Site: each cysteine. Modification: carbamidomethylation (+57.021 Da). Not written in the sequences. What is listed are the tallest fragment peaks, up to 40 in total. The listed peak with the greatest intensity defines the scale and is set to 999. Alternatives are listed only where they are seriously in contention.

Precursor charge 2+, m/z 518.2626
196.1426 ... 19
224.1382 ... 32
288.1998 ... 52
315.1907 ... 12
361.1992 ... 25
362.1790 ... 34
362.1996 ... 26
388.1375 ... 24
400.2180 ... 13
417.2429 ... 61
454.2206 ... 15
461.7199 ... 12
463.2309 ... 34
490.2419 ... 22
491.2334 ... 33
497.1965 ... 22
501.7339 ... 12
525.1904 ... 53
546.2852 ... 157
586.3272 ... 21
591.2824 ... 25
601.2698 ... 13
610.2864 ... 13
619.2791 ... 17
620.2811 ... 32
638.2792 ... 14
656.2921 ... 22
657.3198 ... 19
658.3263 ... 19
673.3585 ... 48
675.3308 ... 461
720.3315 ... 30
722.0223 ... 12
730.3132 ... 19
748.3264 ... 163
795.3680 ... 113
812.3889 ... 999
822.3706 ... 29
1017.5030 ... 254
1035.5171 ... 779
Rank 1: unknown

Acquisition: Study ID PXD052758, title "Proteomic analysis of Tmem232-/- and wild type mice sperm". Origin (species): Mus musculus. Conditions of this sample: material: sperm from caudal epididymis; time: 8 weeks old; multiplexed genotypes: Tmem232 knockout and wild type. Digested with trypsin. Instrument of acquisition: timsTOF Pro. The software merged each recognised isotope cluster into one peak at charge 1.